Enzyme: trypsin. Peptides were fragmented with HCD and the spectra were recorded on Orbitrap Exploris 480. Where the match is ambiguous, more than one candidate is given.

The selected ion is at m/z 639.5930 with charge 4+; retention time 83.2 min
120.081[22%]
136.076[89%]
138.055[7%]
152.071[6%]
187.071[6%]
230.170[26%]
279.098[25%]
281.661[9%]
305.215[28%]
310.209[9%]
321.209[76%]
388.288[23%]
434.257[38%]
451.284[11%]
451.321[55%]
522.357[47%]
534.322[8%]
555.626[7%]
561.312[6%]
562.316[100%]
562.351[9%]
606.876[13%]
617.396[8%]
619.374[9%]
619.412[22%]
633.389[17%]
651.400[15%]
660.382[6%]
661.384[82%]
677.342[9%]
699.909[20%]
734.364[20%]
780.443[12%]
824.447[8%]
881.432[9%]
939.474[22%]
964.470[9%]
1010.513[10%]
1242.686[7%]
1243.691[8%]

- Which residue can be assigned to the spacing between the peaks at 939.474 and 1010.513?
  The difference is 71.039, which corresponds to alanine (A), residue mass 71.037.

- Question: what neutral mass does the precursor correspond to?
  The expression (m/z − 1.00728) × 4 evaluates to 2554.343 Da.

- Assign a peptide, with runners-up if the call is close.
  1. (+304.21)-EQVYDAM(+15.99)GEK(+304.21)EEAK(+304.21) - very strong, 99%

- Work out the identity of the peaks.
  451.321 y1, 522.357 y2, 651.400 y3, 780.443 y4, 606.876 y5 2+, 699.909 y7 2+, 434.257 b1, 562.316 b2, 661.384 b3, 824.447 b4, 939.474 b5, 1010.513 b6, 534.322 a2, 633.389 a3, 187.071 internal-DA, 279.098 internal-YD, 562.351 internal-EK(+304.21), 619.374 internal-GEK(+304.21), 136.076 immonium Y, 305.215 intact tag

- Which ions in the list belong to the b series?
  b1, b2, b3, b4, b5 and b6.